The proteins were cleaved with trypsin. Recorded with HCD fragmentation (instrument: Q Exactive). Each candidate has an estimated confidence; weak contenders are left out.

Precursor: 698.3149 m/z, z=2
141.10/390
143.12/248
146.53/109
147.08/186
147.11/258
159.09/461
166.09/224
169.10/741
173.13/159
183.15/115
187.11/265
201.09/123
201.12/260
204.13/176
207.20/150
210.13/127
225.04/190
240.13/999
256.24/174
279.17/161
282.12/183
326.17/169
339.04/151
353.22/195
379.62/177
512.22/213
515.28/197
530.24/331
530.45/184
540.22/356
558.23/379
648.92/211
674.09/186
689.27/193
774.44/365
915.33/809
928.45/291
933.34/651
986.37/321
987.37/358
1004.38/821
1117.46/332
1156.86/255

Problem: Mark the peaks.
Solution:
mz,ion
166.09,y1
279.17,y2
558.23,b5
689.27,b6
933.34,b8
1004.38,b9
1117.46,b10
540.22,b5-H2O
915.33,b8-H2O
986.37,b9-H2O
530.24,a5
282.12,SGH internal
987.37,b9-H2O iso1

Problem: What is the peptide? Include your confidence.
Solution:
#1 EFSGHMEDALIF	99%

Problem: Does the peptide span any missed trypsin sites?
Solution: It has none.

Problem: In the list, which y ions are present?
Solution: y1 and y2.

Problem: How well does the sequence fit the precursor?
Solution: The computed m/z is 698.3161; the error is therefore -1.7 ppm.